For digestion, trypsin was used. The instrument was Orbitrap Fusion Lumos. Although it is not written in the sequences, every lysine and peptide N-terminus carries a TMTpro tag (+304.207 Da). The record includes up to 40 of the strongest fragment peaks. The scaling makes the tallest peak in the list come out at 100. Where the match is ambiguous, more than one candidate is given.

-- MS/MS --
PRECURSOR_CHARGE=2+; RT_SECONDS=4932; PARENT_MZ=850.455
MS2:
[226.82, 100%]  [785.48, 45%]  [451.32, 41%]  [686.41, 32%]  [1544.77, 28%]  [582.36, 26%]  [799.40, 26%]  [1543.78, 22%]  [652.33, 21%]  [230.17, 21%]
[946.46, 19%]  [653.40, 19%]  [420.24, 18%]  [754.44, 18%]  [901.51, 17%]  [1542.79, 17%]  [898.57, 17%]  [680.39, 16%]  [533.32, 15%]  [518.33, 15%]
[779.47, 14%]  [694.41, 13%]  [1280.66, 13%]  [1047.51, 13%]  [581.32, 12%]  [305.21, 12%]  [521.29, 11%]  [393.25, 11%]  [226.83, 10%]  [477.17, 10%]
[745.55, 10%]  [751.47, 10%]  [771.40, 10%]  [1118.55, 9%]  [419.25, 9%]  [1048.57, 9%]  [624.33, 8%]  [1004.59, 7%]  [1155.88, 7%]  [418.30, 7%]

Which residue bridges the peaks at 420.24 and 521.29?
It works out to 101.05, which fits threonine (T) (residue mass 101.05).

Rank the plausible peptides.
1. DTMFFTAMK - 0.99

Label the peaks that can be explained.
305.21 [tag ion] | 420.24 [b1] | 451.32 [y1] | 521.29 [b2] | 582.36 [y2] | 624.33 [a3] | 652.33 [b3] | 653.40 [y3] | 754.44 [y4] | 771.40 [a4] | 799.40 [b4] | 901.51 [y5] | 946.46 [b5] | 1047.51 [b6] | 1048.57 [y6] | 1118.55 [b7] | 1280.66 [y8]

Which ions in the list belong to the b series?
b1, b2, b3, b4, b5, b6 and b7.